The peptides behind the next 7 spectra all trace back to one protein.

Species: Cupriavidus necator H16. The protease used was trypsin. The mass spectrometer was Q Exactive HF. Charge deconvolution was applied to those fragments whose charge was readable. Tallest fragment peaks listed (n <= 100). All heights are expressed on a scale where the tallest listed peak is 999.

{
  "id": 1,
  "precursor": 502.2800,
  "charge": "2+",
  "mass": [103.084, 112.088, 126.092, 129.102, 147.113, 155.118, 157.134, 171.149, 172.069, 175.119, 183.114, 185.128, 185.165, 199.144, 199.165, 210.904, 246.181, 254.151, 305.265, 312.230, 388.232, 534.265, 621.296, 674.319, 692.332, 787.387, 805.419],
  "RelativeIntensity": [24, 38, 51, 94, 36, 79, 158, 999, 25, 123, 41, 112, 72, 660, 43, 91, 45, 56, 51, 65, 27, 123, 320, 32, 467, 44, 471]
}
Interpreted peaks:
- imm. R-NH3, 112.088
- IA-CO internal, 157.134
- a2, 171.149
- y1, 175.119
- IA internal, 185.128
- b2, 199.144
- b3, 312.230
- y5, 534.265
- y6, 621.296
- y7-H2O, 674.319
- y7, 692.332
- y8, 805.419
Shortlist: {"VVIASGTSNR": "99%"}

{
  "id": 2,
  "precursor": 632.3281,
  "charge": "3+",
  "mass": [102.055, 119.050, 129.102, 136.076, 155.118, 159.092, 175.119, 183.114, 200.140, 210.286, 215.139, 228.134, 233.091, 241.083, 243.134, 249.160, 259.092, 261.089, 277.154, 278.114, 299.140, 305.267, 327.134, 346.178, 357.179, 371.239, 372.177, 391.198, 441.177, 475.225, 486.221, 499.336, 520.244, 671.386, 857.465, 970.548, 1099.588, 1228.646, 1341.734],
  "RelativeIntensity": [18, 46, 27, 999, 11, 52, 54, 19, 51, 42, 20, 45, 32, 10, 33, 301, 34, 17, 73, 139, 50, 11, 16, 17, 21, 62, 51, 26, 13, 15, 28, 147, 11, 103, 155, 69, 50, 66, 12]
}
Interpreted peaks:
- imm. E, 102.055
- imm. Y, 136.076
- imm. W, 159.092
- y1, 175.119
- NL-CO internal, 200.140
- LE-CO internal, 215.139
- NL internal, 228.134
- EE-H2O internal, 241.083
- LE internal, 243.134
- a2, 249.160
- EE internal, 259.092
- b2, 277.154
- YN internal, 278.114
- YY-CO internal, 299.140
- YY internal, 327.134
- NLE internal, 357.179
- y3, 371.239
- LEE internal, 372.177
- YNL internal, 391.198
- YYN internal, 441.177
- NLEE internal, 486.221
- y4, 499.336
- YNLE internal, 520.244
- y6, 671.386
- y7, 857.465
- y8, 970.548
- y9, 1099.588
- y10, 1228.646
- y11, 1341.734
Shortlist: {"LYYNLEEIWGDKPVR": "99%"}

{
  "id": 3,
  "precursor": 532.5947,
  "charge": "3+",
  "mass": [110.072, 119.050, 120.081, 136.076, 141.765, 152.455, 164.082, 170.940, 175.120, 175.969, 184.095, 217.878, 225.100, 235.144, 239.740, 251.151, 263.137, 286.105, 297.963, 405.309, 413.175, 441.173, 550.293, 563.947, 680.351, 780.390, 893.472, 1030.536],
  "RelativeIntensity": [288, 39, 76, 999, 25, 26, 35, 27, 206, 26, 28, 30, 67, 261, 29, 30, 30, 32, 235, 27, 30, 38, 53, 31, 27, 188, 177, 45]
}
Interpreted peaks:
- imm. H, 110.072
- imm. F, 120.081
- imm. Y, 136.076
- y1, 175.120
- SH internal, 225.100
- a2, 235.144
- HL internal, 251.151
- b2, 263.137
- DTSH internal, 441.173
- y4, 550.293
- y6, 780.390
- y7, 893.472
- y8, 1030.536
Shortlist: {"VYDTSHLTELFDR": "99%"}

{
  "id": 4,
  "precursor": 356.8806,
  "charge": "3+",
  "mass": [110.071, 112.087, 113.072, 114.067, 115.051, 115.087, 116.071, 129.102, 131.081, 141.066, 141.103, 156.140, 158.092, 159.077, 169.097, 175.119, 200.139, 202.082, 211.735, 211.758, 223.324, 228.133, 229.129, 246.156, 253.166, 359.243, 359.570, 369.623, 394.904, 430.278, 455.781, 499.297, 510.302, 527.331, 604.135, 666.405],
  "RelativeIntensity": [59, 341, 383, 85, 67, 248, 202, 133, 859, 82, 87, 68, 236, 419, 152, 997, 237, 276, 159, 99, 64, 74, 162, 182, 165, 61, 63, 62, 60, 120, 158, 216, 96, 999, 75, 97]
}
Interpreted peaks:
- imm. R-NH3, 112.087
- a2, 131.081
- b2-H2O, 141.066
- PA-CO internal, 141.103
- y1-NH3, 158.092
- b2, 159.077
- PA internal, 169.097
- y1, 175.119
- NL-CO internal, 200.139
- SN internal, 202.082
- NL internal, 228.133
- y2-NH3, 229.129
- y2, 246.156
- y3, 359.243
- y4, 430.278
- y8²⁺, 455.781
- y9²⁺, 499.297
- y5-NH3, 510.302
- y5, 527.331
- y6-NH3, 666.405
Shortlist: {"ASNLRPALAR": "99%"}

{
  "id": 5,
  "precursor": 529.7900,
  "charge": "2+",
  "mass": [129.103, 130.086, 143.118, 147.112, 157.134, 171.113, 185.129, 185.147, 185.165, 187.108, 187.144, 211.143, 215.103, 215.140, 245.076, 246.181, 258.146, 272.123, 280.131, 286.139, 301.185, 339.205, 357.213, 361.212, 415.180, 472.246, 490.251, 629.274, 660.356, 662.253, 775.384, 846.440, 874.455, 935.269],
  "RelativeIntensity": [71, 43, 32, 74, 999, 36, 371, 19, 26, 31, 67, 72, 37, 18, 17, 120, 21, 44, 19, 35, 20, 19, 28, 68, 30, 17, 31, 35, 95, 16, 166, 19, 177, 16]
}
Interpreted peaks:
- y1-H2O, 129.103
- y1-NH3, 130.086
- GL-CO internal, 143.118
- y1, 147.112
- a2, 157.134
- GL internal, 171.113
- b2, 185.129
- VD-CO internal, 187.108
- VD internal, 215.103
- ED internal, 245.076
- y2, 246.181
- VDG internal, 272.123
- DGL internal, 286.139
- y3, 361.212
- DGLE internal, 415.180
- y4, 490.251
- y6, 660.356
- y7, 775.384
- y8, 874.455
Shortlist: {"AIVDGLEDVK": "99%"}

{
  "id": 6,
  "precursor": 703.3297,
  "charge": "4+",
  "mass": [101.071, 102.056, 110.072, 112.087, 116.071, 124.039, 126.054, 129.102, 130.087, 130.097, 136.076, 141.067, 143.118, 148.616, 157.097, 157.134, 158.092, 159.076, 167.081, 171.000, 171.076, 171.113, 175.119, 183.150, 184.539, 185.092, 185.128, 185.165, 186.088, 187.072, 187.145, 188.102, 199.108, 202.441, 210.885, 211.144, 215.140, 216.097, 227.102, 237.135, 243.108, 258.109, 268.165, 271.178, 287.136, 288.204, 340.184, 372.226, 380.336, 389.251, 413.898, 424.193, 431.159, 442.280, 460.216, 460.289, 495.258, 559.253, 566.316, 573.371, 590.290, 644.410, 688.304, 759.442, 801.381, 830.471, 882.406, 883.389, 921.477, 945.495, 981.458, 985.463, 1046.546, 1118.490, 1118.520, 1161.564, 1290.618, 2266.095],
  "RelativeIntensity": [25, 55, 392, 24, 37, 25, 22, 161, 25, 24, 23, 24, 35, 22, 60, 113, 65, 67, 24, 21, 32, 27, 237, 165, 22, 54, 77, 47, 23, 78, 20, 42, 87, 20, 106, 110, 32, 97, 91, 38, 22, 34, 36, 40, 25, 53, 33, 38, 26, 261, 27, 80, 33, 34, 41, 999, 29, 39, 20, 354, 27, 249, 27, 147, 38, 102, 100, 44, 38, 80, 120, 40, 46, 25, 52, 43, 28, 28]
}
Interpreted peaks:
- imm. E, 102.056
- imm. H, 110.072
- imm. R-NH3, 112.087
- PS-CO internal, 157.097
- AI-CO internal, 157.134
- y1-NH3, 158.092
- EG-CO internal, 159.076
- PS-H2O internal, 167.081
- y1, 175.119
- a2, 183.150
- PS internal, 185.092
- AI internal, 185.128
- EG internal, 187.072
- TI-CO internal, 187.145
- PE-CO internal, 199.108
- b2, 211.144
- TI internal, 215.140
- PE internal, 227.102
- ADA internal, 258.109
- y2-NH3, 271.178
- y2, 288.204
- b3, 340.184
- y3-NH3, 372.226
- y3, 389.251
- PEGM(+15.99) internal, 431.159
- y4-H2O, 442.280
- y4, 460.289
- PEGM(+15.99)K internal, 559.253
- y5, 573.371
- b11²⁺, 590.290
- y6, 644.410
- y7, 759.442
- b7, 801.381
- y8, 830.471
- y9, 945.495
- b9, 985.463
- y10, 1046.546
- y11, 1161.564
- y12, 1290.618
Shortlist: {"LPEGM(+15.99)KEPSPPM(+15.99)GHEDTDADAIATIR": "99%"}

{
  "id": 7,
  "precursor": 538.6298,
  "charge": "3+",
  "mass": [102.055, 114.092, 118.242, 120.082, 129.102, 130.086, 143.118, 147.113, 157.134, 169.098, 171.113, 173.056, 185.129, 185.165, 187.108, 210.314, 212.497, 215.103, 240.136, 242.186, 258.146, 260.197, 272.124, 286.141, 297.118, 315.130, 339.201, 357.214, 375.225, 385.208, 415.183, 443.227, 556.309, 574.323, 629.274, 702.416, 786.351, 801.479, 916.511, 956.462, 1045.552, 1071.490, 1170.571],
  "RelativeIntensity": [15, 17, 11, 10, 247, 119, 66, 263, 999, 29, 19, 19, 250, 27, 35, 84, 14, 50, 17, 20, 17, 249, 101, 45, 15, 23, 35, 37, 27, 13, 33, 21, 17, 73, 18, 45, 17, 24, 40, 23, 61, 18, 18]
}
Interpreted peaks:
- imm. E, 102.055
- y1-H2O, 129.102
- y1-NH3, 130.086
- GL-CO internal, 143.118
- y1, 147.113
- a2, 157.134
- GL internal, 171.113
- DG internal, 173.056
- b2, 185.129
- VD-CO internal, 187.108
- VD internal, 215.103
- y2-H2O, 242.186
- y2, 260.197
- VDG internal, 272.124
- DGL internal, 286.141
- AQD internal, 315.130
- y3-H2O, 357.214
- y3, 375.225
- IVDG internal, 385.208
- DGLE internal, 415.183
- KAQD internal, 443.227
- b11²⁺, 556.309
- y5, 574.323
- y6, 702.416
- y7, 801.479
- y8, 916.511
- y9, 1045.552
Shortlist: {"AIVDGLEDVKAQDIK": "99%"}

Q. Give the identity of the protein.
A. Ribosomal silencing factor RsfS (rsfS, Q0KD63).

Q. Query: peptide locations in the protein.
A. AIVDGLEDVK (9-18), AIVDGLEDVKAQDIK (9-23), VYDTSHLTELFDR (24-36), VVIASGTSNR (37-46), LYYNLEEIWGDKPVR (96-110), ASNLRPALAR (142-151), LPEGMKEPSPPMGHEDTDADAIATIR (152-177).

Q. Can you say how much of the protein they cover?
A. The covered part amounts to 89 of 245 residues (36%).